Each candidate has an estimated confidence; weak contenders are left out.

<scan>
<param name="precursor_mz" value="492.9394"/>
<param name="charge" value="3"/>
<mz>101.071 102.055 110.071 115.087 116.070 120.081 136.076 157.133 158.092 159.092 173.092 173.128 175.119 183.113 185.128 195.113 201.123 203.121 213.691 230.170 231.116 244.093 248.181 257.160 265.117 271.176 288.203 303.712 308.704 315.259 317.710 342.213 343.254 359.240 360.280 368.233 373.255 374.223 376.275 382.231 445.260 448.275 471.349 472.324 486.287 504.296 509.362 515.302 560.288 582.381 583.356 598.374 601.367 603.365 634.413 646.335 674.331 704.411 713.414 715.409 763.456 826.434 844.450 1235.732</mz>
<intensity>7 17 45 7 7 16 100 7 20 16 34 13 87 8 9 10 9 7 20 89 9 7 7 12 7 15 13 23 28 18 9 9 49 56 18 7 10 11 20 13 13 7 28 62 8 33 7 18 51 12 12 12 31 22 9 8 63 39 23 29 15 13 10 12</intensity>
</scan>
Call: (+229.16)-GSADNVTVMVVR (high)
Theoretical neutral mass: 1475.7969 Da | Precursor error: -0.4 ppm | Explained intensity: 33% | Cleavages seen: 9 of 11 | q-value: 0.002 | From protein: Integrin-linked kinase-associated serine/threonine phosphatase 2C (ILKAP, Q9H0C8) | Location: 378-389 | Neutral mass: 1475.796 Da | Order not fixed by the main ion series: G1-S2
Annotation:
230.170 → tag ion
175.119 → y1
674.331 → b5
560.288 → b4
704.411 → y6
504.296 → y4
603.365 → y5
158.092 → y1-NH3
445.260 → b3
257.160 → y2-NH3
374.223 → b2
373.255 → y3
486.287 → y4-H2O
646.335 → a5

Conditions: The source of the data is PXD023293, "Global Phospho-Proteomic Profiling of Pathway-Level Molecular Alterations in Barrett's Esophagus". Derived from Homo sapiens. The sample: material: esophageal biopsy; multiplexed: Barrett's esophagus, paired adjacent normal and non-Barrett's control biopsies. Enzyme: trypsin. These spectra were measured on Q Exactive HF-X. Peaks come from MaxQuant's processed lists, in which most multiply charged fragments are given as 1+.